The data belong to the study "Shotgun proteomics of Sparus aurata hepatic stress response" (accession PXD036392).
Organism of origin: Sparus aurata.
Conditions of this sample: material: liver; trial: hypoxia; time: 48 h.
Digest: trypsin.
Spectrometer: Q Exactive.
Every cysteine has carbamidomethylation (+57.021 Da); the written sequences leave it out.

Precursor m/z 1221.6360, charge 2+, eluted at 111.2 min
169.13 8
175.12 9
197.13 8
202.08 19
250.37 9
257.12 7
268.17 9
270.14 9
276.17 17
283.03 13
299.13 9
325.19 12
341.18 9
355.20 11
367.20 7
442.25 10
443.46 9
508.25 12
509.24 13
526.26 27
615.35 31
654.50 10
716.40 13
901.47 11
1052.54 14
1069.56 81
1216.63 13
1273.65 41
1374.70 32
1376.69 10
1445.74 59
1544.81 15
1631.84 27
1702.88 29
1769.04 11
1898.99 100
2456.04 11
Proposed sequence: AANSSLPVASVATGFPAGQTPLETR
How sure: 0.99
Molecular formula: C106H172N30O36
Error: +1.0 ppm
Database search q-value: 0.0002
Taxon: Sparus aurata
Stretches of unproven order: A1-N3, S4-L6, P7-V8, P16-A17, G18-Q19, P21-E23
Peak assignments: 169.13 is int. PV-CO | 175.12 is y(1) | 197.13 is int. PV | 202.08 is int. NS | 257.12 is b(3) | 268.17 is int. PVA | 276.17 is y(2) | 355.20 is int. PVAS | 526.26 is b(6)-H2O | 615.35 is y(5) | 716.40 is y(6) | 901.47 is y(8) | 1052.54 is y(10)-NH3 | 1069.56 is y(10) | 1216.63 is y(11) | 1273.65 is y(12) | 1374.70 is y(13) | 1445.74 is y(14) | 1544.81 is y(15) | 1631.84 is y(16) | 1702.88 is y(17) | 1898.99 is y(19)